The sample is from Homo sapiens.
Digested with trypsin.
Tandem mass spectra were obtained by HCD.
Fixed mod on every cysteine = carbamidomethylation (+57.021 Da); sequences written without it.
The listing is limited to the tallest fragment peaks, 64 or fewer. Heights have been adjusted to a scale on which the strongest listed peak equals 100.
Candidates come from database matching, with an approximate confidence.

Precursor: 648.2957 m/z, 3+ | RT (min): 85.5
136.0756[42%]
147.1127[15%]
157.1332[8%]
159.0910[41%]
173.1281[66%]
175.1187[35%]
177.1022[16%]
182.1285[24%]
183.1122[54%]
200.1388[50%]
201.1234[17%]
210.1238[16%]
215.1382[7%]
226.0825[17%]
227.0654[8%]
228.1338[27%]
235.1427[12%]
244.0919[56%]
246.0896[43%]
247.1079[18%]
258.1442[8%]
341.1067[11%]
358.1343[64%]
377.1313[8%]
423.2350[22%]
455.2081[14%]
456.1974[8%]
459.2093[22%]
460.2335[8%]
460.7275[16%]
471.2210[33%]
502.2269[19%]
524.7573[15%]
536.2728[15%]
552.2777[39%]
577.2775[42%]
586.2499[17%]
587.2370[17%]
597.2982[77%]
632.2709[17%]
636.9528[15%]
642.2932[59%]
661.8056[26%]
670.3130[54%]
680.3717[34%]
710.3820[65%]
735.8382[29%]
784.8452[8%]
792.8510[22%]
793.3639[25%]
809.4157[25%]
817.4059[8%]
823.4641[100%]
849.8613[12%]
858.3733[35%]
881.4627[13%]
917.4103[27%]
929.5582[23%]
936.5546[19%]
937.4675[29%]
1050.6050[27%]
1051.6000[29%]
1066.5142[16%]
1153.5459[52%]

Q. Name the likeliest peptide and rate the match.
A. QVMNMWSEQEKETFR
Confidence: firm

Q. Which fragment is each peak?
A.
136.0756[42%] unassigned
147.1127[15%] unassigned
157.1332[8%] unassigned
159.0910[41%] immonium W
173.1281[66%] unassigned
175.1187[35%] y1
177.1022[16%] unassigned
182.1285[24%] unassigned
183.1122[54%] unassigned
200.1388[50%] a2
201.1234[17%] unassigned
210.1238[16%] b2-H2O
215.1382[7%] unassigned
226.0825[17%] unassigned
227.0654[8%] unassigned
228.1338[27%] b2
235.1427[12%] unassigned
244.0919[56%] unassigned
246.0896[43%] internal-MN
247.1079[18%] unassigned
258.1442[8%] internal-EK
341.1067[11%] unassigned
358.1343[64%] unassigned
377.1313[8%] internal-MNM
423.2350[22%] y3
455.2081[14%] b4-H2O
456.1974[8%] unassigned
459.2093[22%] unassigned
460.2335[8%] y7-H2O++
460.7275[16%] y7-NH3++
471.2210[33%] unassigned
502.2269[19%] unassigned
524.7573[15%] y8-H2O++
536.2728[15%] unassigned
552.2777[39%] y4
577.2775[42%] y9++
586.2499[17%] b5-H2O
587.2370[17%] b5-NH3
597.2982[77%] unassigned
632.2709[17%] unassigned
636.9528[15%] unassigned
642.2932[59%] parent-H2O+++
661.8056[26%] y10-NH3++
670.3130[54%] y10++
680.3717[34%] y5
710.3820[65%] unassigned
735.8382[29%] y11++
784.8452[8%] unassigned
792.8510[22%] y12++
793.3639[25%] unassigned
809.4157[25%] y6
817.4059[8%] unassigned
823.4641[100%] unassigned
849.8613[12%] y13-NH3++
858.3733[35%] y13++
881.4627[13%] unassigned
917.4103[27%] unassigned
929.5582[23%] unassigned
936.5546[19%] unassigned
937.4675[29%] y7
1050.6050[27%] unassigned
1051.6000[29%] unassigned
1066.5142[16%] y8
1153.5459[52%] y9

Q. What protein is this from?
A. Nuclear receptor corepressor 2 (NCOR2, Q9Y618), residues 427 to 441.

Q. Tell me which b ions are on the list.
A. b2.

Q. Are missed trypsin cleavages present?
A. Yes, 1; the enzyme did not cut after K11.

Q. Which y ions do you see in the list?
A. y1, y3, y4, y5, y6, y7, y8, y9, y10, y11, y12 and y13.